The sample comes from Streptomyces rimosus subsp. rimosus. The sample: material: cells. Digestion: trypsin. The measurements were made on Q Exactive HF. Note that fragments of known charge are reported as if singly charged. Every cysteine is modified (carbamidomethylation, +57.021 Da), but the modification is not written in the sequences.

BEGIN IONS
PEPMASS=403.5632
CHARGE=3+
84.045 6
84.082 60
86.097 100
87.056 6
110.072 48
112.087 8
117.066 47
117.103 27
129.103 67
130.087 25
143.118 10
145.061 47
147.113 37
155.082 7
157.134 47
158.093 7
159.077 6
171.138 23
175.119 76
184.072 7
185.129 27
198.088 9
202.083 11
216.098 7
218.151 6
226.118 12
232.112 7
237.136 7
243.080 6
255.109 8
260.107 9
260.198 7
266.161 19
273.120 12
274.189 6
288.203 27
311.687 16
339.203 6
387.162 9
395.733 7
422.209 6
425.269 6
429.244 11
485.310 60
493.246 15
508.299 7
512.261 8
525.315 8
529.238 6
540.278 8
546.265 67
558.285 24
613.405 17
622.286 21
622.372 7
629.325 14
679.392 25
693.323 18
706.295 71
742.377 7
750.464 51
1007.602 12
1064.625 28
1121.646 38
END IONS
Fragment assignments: 86.097 is imm. L/I, 129.103 is y1-H2O, 84.082 is imm. K-NH3, 485.310 is y5, 750.464 is y7, 110.072 is imm. H, 145.061 is b2, 117.066 is a2, 1121.646 is y12, 147.113 is y1, 1064.625 is y11, 130.087 is y1-NH3, 613.405 is y6, 226.118 is internal-PGA, 273.120 is internal-GGSA, 1007.602 is y10, 202.083 is b3, 198.088 is internal-GSA-H2O, 216.098 is internal-GSA, 184.072 is b3-H2O, 260.198 is y2, 425.269 is y8^2+, 339.203 is internal-PGAL
Best match: SGGSAVHKPGALK (98%)
Modified residues: none
Chemical formula: C52H89N17O16
Mass error: +0.4 ppm
Backbone bonds with an ion: 9 of 12
Taxon: Streptomyces rimosus
Measured neutral mass: 1207.668 Da
Order taken from the database: S4-A5, P9-A11